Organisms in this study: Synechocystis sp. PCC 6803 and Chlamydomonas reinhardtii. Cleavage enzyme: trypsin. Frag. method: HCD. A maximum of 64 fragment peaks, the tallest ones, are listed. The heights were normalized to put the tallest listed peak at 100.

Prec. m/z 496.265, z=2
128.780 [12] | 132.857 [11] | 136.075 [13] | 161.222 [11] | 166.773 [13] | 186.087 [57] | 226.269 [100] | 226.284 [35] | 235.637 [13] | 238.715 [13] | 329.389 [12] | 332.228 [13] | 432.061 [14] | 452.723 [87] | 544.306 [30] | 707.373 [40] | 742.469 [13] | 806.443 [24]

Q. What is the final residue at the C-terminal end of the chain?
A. Residue: lysine (K).

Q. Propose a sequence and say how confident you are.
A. GQVYPDGKK, confident

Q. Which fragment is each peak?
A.
immonium Y: 136.08
b2: 186.09
y3: 332.23
y5: 544.31
y6: 707.37
y7: 806.44

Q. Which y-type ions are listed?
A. y3, y5, y6 and y7.

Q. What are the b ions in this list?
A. b2.